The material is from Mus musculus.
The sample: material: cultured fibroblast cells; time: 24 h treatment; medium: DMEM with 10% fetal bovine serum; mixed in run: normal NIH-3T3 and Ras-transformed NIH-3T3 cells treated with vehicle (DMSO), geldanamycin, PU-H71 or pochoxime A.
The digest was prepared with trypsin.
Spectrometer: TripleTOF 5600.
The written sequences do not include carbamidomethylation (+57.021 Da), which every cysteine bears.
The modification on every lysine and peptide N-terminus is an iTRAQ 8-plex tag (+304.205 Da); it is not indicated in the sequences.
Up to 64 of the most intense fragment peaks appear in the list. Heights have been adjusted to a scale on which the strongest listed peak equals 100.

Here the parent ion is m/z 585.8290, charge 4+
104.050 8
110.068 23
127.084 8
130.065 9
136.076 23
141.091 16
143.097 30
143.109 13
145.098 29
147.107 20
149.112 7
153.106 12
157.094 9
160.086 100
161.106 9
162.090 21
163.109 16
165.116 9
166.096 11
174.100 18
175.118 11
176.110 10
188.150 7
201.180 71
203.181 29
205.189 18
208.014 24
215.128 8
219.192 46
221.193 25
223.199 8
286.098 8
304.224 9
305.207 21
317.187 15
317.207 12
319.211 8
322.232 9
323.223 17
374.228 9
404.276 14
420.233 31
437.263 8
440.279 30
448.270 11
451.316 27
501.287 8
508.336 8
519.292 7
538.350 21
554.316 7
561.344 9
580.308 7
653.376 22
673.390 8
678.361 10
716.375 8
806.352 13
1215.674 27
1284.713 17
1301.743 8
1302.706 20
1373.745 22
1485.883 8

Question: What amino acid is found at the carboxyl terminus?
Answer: It is lysine (K).

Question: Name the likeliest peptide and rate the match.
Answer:
- DKFTDSAIAMNSK: high

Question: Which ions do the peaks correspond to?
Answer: 451.316 [y1]; 538.350 [y2]; 420.233 [b1]; 1215.674 [b5]; 1302.706 [b6]; 1373.745 [b7]; 104.050 [imm. M]

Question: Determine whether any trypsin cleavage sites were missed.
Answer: 1, located after K2.